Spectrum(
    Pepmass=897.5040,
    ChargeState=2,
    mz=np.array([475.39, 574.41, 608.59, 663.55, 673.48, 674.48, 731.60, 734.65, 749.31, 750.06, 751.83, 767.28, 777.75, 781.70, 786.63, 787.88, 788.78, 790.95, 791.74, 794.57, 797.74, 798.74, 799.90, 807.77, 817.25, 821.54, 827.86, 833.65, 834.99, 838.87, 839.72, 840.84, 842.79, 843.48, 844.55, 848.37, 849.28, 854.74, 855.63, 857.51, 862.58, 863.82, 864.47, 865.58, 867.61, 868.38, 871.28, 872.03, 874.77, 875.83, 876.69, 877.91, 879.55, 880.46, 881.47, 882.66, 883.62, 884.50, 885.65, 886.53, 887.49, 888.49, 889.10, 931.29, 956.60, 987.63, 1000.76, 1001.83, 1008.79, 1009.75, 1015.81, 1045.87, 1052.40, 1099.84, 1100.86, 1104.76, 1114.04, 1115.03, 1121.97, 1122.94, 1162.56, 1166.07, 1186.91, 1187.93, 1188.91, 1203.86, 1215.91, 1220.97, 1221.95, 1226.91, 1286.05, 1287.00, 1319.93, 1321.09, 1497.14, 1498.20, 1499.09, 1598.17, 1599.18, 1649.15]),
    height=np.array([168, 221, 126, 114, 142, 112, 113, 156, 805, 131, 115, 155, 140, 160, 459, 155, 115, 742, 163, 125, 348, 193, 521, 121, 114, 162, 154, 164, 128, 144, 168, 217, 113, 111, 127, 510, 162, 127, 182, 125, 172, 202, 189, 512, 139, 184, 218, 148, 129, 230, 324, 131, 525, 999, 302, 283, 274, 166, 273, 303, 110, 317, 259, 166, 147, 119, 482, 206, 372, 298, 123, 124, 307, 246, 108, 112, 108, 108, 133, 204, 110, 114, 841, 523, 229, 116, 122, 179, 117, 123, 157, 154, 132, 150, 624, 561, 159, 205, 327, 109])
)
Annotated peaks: 475.39 is y4; 574.41 is y5; 608.59 is b6; 673.48 is y6; 749.31 is y14^2; 786.63 is y7; 794.57 is b8; 799.90 is y15^2; 848.37 is y16^2; 876.69 is b9-NH3; 888.49 is prec-H2O^2; 1000.76 is y9; 1001.83 is y9 13C; 1008.79 is b10; 1009.75 is b10 13C; 1099.84 is y10; 1100.86 is y10 13C; 1104.76 is b11-NH3; 1121.97 is b11; 1186.91 is y11; 1187.93 is y11 13C; 1203.86 is b12-NH3; 1220.97 is b12; 1221.95 is b12 13C; 1286.05 is y12; 1287.00 is y12 13C; 1319.93 is b13; 1497.14 is y14; 1498.20 is y14 13C; 1598.17 is y15
Best candidate: VPTPNVSVVDLVVNVDK [0.99]
PTMs: none
Molecular formula: C80H136N20O26
Calculated mass: 1792.9935 Da
Precursor error: -0.0 ppm
Intensity explained: 40%
Backbone bonds with an ion: 11 of 16
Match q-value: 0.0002

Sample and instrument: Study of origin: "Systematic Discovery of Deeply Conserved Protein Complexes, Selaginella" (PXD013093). The sample material stems from Selaginella moellendorffii. Co-fractionation mass spectrometry of a native protein extract from the spike moss Selaginella moellendorffii to discover conserved protein complexes. One extract from green tissue was separated by size exclusion chromatography and by a triple-column ion exchange series, and each fraction was analysed by LC-MS/MS. Sample details: run type: fraction series; material: green tissue; extract: native protein extract, size exclusion chromatography; fraction: SEC fraction 05. enzyme=trypsin. Note that the instrument was Orbitrap Fusion Lumos. Low-resolution MS/MS; allow 0.5 m/z on fragment masses.